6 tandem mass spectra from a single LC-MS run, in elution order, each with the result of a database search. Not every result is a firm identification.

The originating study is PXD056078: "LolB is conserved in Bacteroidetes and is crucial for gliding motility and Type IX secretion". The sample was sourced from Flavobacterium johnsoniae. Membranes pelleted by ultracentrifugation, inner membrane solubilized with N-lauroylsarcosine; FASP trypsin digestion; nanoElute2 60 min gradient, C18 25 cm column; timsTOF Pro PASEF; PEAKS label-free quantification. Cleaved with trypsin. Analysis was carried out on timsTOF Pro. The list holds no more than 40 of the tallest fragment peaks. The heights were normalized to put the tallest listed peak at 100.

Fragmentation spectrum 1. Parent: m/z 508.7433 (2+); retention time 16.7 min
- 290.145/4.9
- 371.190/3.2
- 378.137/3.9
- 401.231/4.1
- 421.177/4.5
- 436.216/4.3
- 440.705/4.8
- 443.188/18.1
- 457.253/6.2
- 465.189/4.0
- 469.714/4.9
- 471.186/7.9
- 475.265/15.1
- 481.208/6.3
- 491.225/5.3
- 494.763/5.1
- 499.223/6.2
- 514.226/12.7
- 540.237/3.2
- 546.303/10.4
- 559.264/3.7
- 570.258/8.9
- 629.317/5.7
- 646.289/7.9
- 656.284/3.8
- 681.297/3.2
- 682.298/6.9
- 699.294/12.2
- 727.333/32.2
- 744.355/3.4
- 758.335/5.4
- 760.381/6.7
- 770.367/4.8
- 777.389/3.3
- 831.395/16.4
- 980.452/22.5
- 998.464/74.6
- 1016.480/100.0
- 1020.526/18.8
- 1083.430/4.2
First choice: FGIEAGKDR plus an aluminium ion in place of three protons (+23.958 Da), site not determined - 90%
Peak assignments: {"290.145": "y2", "443.188": "a4", "457.253": "y4-18", "471.186": "b4", "475.265": "y4", "546.303": "y5", "681.297": "y6-18", "699.294": "y6", "727.333": "b7", "1016.480": "p"}

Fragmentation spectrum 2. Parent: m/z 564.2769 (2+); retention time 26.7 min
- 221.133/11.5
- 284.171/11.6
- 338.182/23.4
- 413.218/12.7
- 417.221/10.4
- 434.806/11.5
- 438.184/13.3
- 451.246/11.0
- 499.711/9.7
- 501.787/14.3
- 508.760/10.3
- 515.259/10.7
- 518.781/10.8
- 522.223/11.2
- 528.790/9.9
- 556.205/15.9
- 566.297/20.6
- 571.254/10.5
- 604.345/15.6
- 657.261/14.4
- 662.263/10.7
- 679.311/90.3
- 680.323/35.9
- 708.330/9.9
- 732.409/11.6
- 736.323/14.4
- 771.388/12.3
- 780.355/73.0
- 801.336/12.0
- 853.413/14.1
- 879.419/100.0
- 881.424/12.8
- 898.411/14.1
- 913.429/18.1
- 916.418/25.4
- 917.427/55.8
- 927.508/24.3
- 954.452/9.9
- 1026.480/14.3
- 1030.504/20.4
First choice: TFVTPEDYR - 99%
Modified residues: none
Elemental formula: C51H74N12O17
Calculated monoisotopic mass: 1126.5295 Da
Intensity explained: 36%
Peptide ends: one end was not made by the enzyme
Peak assignments: {"338.182": "y2", "679.311": "y5", "780.355": "y6", "879.419": "y7", "1026.480": "y8"}

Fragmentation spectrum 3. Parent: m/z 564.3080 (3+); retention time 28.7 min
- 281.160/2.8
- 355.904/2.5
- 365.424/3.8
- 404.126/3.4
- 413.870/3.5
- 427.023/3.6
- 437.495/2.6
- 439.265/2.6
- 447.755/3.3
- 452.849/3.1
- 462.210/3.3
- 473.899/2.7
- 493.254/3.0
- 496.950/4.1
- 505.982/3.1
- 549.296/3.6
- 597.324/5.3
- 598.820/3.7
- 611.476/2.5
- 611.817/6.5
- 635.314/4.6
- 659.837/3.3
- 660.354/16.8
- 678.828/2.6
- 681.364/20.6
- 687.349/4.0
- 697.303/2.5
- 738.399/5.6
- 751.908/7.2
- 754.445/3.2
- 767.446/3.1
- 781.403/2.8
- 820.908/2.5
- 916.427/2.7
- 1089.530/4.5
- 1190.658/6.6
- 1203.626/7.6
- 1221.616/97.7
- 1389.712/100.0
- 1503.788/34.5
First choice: unidentified

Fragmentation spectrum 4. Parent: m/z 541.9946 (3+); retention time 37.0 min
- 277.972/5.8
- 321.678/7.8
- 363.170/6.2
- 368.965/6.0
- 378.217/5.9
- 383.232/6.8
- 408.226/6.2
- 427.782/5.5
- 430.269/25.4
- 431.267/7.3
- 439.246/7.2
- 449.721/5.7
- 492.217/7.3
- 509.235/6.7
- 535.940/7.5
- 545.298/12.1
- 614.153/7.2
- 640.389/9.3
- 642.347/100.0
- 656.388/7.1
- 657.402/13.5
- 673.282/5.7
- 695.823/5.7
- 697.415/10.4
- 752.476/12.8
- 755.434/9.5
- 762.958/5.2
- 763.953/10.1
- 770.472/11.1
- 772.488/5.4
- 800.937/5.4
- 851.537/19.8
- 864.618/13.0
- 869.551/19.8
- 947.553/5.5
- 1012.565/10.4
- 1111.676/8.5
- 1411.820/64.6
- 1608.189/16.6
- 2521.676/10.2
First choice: VLTIK[+57.0215]GTVLPDPVKS - 65% or another sequence or form - 35%
Peak assignments: {"321.678": "y6^2", "378.217": "y7^2", "430.269": "y4", "545.298": "y5", "642.347": "y6", "697.415": "y13-18^2", "752.476": "b7-18", "755.434": "y7", "762.958": "y14^2", "770.472": "b7", "851.537": "b8-18", "869.551": "b8", "1012.565": "y10", "1411.820": "y13"}

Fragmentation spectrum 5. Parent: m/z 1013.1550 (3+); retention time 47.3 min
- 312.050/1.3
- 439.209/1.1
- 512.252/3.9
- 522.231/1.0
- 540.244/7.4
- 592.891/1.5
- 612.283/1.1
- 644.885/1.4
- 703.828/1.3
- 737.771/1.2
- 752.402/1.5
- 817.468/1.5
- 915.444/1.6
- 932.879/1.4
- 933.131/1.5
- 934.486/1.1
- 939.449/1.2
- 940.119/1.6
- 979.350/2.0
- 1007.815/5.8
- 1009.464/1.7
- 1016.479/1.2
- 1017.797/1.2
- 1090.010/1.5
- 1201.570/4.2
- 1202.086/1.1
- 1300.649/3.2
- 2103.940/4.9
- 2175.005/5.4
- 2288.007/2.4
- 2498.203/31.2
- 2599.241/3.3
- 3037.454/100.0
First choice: GFAYTPIIASGNNANVLHYIEN[+0.9840]NQQC[+57.0215]K - 10% or GFAYTPIIASGNNANVLHYIENN[+0.9840]QQC[+57.0215]K - 10% or GFAYTPIIASGNNAN[+0.9840]VLHYIENNQQC[+57.0215]K - 10% or GFAYTPIIASGNN[+0.9840]ANVLHYIENNQQC[+57.0215]K - 10% or another sequence or form - 60%
Peak assignments (first sequence): {"512.252": "a5", "522.231": "b5-18", "540.244": "b5", "2103.940": "y18", "2175.005": "y19", "2498.203": "y22", "2599.241": "y23", "3037.454": "p"}

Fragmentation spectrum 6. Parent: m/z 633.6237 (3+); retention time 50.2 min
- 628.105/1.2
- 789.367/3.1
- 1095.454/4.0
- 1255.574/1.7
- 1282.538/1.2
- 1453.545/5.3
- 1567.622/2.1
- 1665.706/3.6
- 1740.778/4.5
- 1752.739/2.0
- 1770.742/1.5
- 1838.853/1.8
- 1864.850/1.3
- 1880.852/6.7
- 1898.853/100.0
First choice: GTYFINVFDNDELVSK plus a potassium ion in place of a proton (+37.956 Da), site not determined - 40% or another sequence or form - 60%
Peak assignments: {"789.367": "y13^2", "1095.454": "b9", "1453.545": "b12", "1665.706": "b14", "1740.778": "y14", "1752.739": "b15", "1898.853": "p"}